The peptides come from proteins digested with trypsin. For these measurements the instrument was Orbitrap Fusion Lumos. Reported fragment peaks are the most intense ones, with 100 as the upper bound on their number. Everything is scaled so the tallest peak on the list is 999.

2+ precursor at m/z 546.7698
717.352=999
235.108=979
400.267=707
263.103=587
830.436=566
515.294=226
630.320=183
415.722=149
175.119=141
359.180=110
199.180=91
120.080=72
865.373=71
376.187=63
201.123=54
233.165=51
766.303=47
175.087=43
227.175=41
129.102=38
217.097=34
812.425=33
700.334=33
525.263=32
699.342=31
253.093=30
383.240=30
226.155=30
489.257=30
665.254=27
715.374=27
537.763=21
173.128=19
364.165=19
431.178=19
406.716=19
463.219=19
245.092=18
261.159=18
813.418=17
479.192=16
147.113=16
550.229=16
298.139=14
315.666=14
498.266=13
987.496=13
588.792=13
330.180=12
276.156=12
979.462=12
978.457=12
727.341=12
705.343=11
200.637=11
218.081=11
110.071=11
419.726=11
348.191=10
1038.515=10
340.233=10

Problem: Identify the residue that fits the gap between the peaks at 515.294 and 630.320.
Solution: Gap 115.026: aspartate (D), residue mass 115.027.

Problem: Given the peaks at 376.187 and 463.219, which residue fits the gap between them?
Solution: Delta = 87.032; match: serine (S) (residue mass 87.032).

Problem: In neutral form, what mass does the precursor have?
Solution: First m/z − 1.00728, then × 2: 1091.525 Da.

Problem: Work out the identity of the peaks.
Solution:
- 120.080: imm. F
- 173.128: internal LS-CO
- 175.119: y1
- 201.123: internal LS
- 226.155: internal PK
- 233.165: internal FL-CO
- 235.108: a2
- 245.092: b2-H2O
- 261.159: internal FL
- 263.103: b2
- 315.666: y5++
- 348.191: a3
- 359.180: y6++
- 376.187: b3
- 383.240: y3-NH3
- 400.267: y3
- 406.716: y7-H2O++
- 415.722: y7++
- 431.178: internal LSDD
- 463.219: b4
- 489.257: y8++
- 498.266: y4-NH3
- 515.294: y4
- 537.763: p-H2O++
- 630.320: y5
- 699.342: y6-H2O
- 717.352: y6
- 812.425: y7-H2O
- 813.418: y7-NH3
- 830.436: y7

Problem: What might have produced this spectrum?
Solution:
* DFLSDDPKR [high]